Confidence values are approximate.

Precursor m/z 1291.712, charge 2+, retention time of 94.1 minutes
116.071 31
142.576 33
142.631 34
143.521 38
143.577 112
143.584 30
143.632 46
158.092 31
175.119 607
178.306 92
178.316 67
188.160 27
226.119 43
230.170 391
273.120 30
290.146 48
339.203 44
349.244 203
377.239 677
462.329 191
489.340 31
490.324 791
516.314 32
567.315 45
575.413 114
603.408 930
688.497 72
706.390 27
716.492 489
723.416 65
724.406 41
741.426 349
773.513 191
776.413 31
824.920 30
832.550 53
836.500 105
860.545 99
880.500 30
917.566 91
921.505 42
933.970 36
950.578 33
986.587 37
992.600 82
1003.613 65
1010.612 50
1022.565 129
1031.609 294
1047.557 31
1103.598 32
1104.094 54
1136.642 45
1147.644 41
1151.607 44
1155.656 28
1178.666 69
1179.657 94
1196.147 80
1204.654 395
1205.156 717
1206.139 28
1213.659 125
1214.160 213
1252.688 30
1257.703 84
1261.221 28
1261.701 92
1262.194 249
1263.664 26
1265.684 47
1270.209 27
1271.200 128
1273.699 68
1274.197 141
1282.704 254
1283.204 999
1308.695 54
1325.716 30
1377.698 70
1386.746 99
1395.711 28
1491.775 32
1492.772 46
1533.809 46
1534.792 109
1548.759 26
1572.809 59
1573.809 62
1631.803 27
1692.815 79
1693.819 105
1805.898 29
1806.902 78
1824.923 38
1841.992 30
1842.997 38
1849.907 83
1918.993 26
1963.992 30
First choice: [TMT6plex]-FILIGSGNPEEGELRPQLLDR
Reliability: firm, 99%
Alternatives: none close
Formula: C112[13C]4H189N30[15N]O35
Calculated monoisotopic mass: 2581.4067 Da
Intensity explained: 77%
Bonds covered: 15 of 20
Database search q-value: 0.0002
Observed mass: 2581.409 Da
Order taken from the database: P9-E10, G12-E13, L14-R15, P16-Q17
What each peak is: 175.119 = y1, 290.146 = y2, 516.314 = y4, 741.426 = y6, 1010.612 = y8, 1325.716 = y11, 776.413 = y13^2+, 933.970 = y17^2+, 1103.598 = y20^2+, 377.239 = b1, 490.324 = b2, 603.408 = b3, 716.492 = b4, 773.513 = b5, 860.545 = b6, 917.566 = b7, 1031.609 = b8, 1257.703 = b10, 1386.746 = b11, 1572.809 = b13, 1841.992 = b15, 921.505 = b15^2+, 1204.654 = b20^2+, 158.092 = y1-NH3, 273.120 = y2-NH3, 723.416 = y6-H2O, 724.406 = y6-NH3, 880.500 = y7-NH3, 992.600 = y8-H2O, 1178.666 = y10-H2O, 1179.657 = y10-NH3, 1308.695 = y11-NH3, 1533.809 = y13-H2O, 1534.792 = y13-NH3, 824.920 = y14-NH3^2+, 1849.907 = y17-NH3, 1196.147 = b20-NH3^2+, 349.244 = a1, 462.329 = a2, 575.413 = a3, 688.497 = a4, 832.550 = a6, 1003.613 = a8, 1282.704 = precursor-H2O^2+, 1283.204 = precursor-NH3^2+, 226.119 = internal-PQ, 339.203 = internal-PQL, 567.315 = internal-PQLLD, 230.170 = intact tag, 1104.094 = y20^2+ M+1, 1205.156 = b20^2+ M+1, 1573.809 = b13 M+1, 1842.997 = b15 M+1

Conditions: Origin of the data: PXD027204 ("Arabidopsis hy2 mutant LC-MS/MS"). Origin (species): Arabidopsis thaliana. Recorded for this sample: strain: Col-4; material: seedlings; genotype: wild type; medium: half-strength Murashige and Skoog, 1% sucrose, agar; fraction: 5. Proteins were digested with trypsin. Instrument: Orbitrap Fusion Lumos; fragmentation: HCD.